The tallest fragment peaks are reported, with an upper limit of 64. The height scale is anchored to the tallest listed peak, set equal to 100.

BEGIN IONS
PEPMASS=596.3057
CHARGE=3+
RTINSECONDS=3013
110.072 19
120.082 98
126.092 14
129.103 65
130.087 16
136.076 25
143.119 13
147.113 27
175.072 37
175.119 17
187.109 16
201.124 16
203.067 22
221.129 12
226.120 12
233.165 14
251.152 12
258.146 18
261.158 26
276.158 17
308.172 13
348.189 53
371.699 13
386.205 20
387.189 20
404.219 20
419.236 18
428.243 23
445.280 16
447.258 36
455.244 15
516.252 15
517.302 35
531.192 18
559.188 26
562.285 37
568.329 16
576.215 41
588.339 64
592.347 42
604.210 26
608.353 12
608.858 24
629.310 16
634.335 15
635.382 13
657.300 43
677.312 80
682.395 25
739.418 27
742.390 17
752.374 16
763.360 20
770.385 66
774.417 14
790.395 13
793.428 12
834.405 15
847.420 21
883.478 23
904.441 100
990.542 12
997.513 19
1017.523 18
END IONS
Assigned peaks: imm H (110.072), imm F (120.082), y1-H2O (129.103), y1-NH3 (130.087), y1 (147.113), internal-VS (187.109), internal-HL (251.152), y2 (261.158), y3 (348.189), y7-NH3^2 (387.189), y4 (447.258), y5 (562.285), a5 (629.310), y12^2 (634.335), b5 (657.300), y6 (677.312), a6 (742.390), b6-H2O (752.374), b6 (770.385), y7 (790.395), y8 (847.420), b7 (883.478), y9 (904.441), b9 (997.513), y10 (1017.523)
ID: (+42.01)-DSFKHLIGGLDDVSNK (prob. 90%); or DSFK(+42.01)HLIGGLDDVSNK (prob. 5%)
Too few site-determining ions to place the modification firmly.
Elemental formula: C78H123N21O27 | Precursor mass error: +3.1 ppm | Matched intensity: 52% | From protein: cGMP-dependent protein kinase 1 (PRKG1, Q13976)

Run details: In terms of species, the sample is from Homo sapiens. The peptides result from digestion with trypsin. These are HCD spectra.